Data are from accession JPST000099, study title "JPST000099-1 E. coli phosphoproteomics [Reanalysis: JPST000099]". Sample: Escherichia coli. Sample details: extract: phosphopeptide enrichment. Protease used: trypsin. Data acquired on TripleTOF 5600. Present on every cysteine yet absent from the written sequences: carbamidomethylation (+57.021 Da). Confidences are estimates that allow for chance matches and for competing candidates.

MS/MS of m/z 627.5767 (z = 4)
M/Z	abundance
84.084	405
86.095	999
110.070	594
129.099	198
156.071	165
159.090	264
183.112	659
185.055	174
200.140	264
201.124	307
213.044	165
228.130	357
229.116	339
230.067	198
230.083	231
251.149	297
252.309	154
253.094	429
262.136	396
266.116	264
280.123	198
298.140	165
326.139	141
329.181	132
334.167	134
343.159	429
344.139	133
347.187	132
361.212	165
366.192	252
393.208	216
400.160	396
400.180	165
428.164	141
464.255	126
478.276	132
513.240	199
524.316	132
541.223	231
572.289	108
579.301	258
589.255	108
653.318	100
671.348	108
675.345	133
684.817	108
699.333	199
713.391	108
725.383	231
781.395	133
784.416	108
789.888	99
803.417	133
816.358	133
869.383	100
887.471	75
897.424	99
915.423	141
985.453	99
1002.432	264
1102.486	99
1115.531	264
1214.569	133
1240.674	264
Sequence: LDNIIWFDHLSTDVIHQVVDK
Probability: 90%
PTMs: none
Theoretical neutral mass: 2506.2856 Da
Error: -3.2 ppm
Explained intensity: 35%
Bond coverage: 7 of 20
Protein: ATP-dependent Clp protease ATP-binding subunit ClpA (clpA, P0ABI1)
Location: 644-664
Protein's organism: Escherichia coli
Assignments:
* 86.10 = imm L/I
* 110.07 = imm H
* 159.09 = imm W
* 201.12 = a2
* 229.12 = b2
* 262.14 = y2
* 326.14 = b3-NH3
* 343.16 = b3
* 361.21 = y3
* 400.16 = internal-FDH
* 478.28 = internal-VIHQ
* 513.24 = internal-FDHL
* 725.38 = y6
* 803.42 = y14^2
* 1240.67 = y11